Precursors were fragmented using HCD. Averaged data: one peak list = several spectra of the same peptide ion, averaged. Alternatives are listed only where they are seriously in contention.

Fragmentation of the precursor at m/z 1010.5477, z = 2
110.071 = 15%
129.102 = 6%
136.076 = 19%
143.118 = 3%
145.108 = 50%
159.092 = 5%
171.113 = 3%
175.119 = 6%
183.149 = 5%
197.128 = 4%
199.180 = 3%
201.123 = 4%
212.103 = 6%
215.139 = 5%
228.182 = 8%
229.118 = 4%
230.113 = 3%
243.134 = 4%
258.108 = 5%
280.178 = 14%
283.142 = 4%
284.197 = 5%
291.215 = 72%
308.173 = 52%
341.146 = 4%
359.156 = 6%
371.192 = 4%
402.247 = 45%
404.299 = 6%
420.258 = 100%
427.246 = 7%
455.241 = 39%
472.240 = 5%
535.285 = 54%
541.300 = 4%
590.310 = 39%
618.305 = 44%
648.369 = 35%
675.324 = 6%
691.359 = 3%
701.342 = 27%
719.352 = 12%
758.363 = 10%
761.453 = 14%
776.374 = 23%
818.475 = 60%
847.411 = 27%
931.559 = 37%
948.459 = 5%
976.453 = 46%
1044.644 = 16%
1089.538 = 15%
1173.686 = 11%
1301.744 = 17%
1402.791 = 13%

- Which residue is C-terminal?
  K, that is, lysine.

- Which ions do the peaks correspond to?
  y1 +K[iTRAQ4plex] at 291.215 | y2 +E at 420.258 | y3 +D at 535.285 | y4 +I at 648.369 | y5 +L at 761.453 | y6 +G at 818.475 | y7 +L at 931.559 | y8 +I at 1044.644 | y9 +E at 1173.686 | y11 +GA at 1301.744 | y12 +T at 1402.791 | b1 +[iTRAQ4plex]-Y at 308.173 | b2 +F at 455.241 | b3 +Y at 618.305 | b4 +T at 719.352 | b5 +G at 776.374 | b6 +A at 847.411 | b7 +E at 976.453 | b8 +I at 1089.538 | y2-H2O at 402.247 | b4-H2O at 701.342 | b5-H2O at 758.363 | a1 at 280.178 | a2 at 427.246 | a3 at 590.310 | a4 at 691.359 | a7 at 948.459 | internal LG-CO at 143.118 | internal LG at 171.113 | internal ID-CO at 201.123 | internal TGA-H2O at 212.103 | internal EI-CO at 215.139 | internal ID at 229.118 | internal TGA at 230.113 | internal EI at 243.134 | internal GAE at 258.108 | internal ILG at 284.197 | internal TGAE at 359.156 | internal GAEI at 371.192 | immonium Y at 136.076 | whole tag at 145.108

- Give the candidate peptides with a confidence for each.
  [iTRAQ4plex]-YFYTGAEILGLIDEK[iTRAQ4plex] (firm, 99%)

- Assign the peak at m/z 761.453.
  At m/z 761.453: y5, corresponding to the last 5 residues (LIDEK), charge 1+.

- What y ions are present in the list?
  y1, y2, y3, y4, y5, y6, y7, y8, y9, y11 and y12.